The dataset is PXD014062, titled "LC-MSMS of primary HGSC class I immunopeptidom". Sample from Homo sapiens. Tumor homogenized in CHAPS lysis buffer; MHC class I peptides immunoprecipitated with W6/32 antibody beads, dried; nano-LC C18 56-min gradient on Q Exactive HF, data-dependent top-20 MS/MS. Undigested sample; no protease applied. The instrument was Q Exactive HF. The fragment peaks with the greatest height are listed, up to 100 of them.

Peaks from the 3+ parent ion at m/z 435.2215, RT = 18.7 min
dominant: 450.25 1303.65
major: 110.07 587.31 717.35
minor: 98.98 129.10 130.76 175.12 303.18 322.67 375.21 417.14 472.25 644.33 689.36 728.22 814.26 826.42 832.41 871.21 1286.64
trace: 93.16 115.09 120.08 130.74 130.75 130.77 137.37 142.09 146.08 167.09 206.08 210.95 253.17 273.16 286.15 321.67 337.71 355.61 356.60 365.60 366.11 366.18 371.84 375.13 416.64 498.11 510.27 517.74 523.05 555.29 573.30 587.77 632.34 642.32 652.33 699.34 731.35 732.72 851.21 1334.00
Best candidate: IRSDTSGHFQR
Reliability: 0.99
Alternative assignments: nothing close
Modified residues: none; Monoisotopic mass: 1302.6429 Da; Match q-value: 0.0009; Protein's organism: Homo sapiens
Matched peaks:
1303.65	parent
450.25	y(3)
110.07	H immonium
717.35	b(7)
472.25	b(4)
689.36	a(7)
832.41	y(7)
644.33	y(5)
303.18	y(2)
175.12	y(1)
322.67	y(5)^2+
699.34	b(7)-H2O
366.18	y(6)^2+
573.30	b(5)
120.08	F immonium
253.17	b(2)-NH3
517.74	y(9)^2+
652.33	parent^2+
642.32	b(6)-H2O
731.35	y(6)
286.15	y(2)-NH3
555.29	b(5)-H2O
321.67	b(6)-H2O^2+